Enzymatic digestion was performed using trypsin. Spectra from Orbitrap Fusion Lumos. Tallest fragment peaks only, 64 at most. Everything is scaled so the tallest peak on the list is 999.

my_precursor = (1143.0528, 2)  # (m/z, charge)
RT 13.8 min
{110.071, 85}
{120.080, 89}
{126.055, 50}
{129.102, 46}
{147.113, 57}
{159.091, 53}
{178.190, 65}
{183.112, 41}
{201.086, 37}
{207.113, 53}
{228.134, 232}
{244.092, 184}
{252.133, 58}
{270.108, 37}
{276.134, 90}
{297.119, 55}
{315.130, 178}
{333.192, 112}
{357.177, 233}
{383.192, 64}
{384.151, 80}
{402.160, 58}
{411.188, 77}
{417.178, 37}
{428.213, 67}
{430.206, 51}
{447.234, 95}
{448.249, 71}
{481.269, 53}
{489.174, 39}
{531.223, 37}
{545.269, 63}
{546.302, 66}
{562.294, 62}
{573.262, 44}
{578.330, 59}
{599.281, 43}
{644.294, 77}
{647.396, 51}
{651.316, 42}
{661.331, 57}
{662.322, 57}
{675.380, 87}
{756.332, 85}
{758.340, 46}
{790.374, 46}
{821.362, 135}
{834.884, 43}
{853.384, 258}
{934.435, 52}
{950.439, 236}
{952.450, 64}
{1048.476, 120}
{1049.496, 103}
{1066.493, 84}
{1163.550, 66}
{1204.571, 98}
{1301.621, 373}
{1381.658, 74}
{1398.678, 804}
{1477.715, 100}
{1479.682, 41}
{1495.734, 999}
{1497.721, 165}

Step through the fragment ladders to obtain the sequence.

Converting the precursor at m/z 1143.0528 (2+) to neutral mass gives 2284.091 Da.

Series: y; read from: C-terminus; start: water plus a proton (19.018):
y1 147.113: +128.095 = K
y2 333.192: +186.079 = W
y3 447.234: +114.042 = N
y4 546.302: +99.068 = V
y5 661.331: +115.029 = D
y6 821.362: +160.031 = C(+57.02)
y7 934.435: +113.073 = L/I
y8 1048.476: +114.041 = N
y ion 1204.571: +156.095 = a gap (could be R, or G + V, in either order)
y ion 1301.621: +97.050 = P
y ion 1398.678: +97.057 = P
y ion 1495.734: +97.056 = P
The last y ion falls 789.36 short of MH+, which corresponds to an unassigned stretch

Take a proton (1.007) as the start and read the b series from the N-terminus:
b2 228.134: +227.127 = a gap (could be A + R, or L/I + N, or Q + V, in either order)
b3 357.177: +129.043 = E
b4 428.213: +71.036 = A
b6 662.322: +234.109 = a gap (could be A + Y, or F + S, or H + P, in either order)
b7 790.374: +128.052 = Q

These steps get as far as [gap 227.127]EA[gap 234.109]QPPP[gap 156.095]NLC(cam)DVNWK, leaving the gaps open. Mass does not tell L from I, so L stands for either.

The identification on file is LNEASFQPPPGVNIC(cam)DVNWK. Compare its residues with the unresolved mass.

227.127 Da is LN, whose residues add up to 227.127.
234.109 Da is SF, whose residues add up to 234.100.
156.095 Da is GV, whose residues add up to 156.090.
The whole peptide comes to 2284.095 Da, against 2284.091 measured.

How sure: high
Fragment annotation:
y1 +K 147.113
y2 +W 333.192
y3 +N 447.234
y4 +V 546.302
y5 +D 661.331
y6 +C(cam) 821.362
y7 +I 934.435
y8 +N 1048.476
y10 +GV 1204.571
y11 +P 1301.621
y11++ 651.316
y12 +P 1398.678
y13 +P 1495.734
b2 +LN 228.134
b3 +E 357.177
b4 +A 428.213
b6 +SF 662.322
b7 +Q 790.374
y1-H2O 129.102
y3-NH3 430.206
y12-NH3 1381.658
y13-H2O 1477.715
b4-NH3 411.188
b6-H2O 644.294
internal EA 201.086
internal NE 244.092
internal PPG 252.133
internal FQ 276.134
internal NEA-H2O 297.119
internal NEA 315.130
internal NEAS 402.160
internal C(cam)DVN 489.174
internal PPPGVN 562.294
internal PPGVNI 578.330
imm F 120.080
imm W 159.091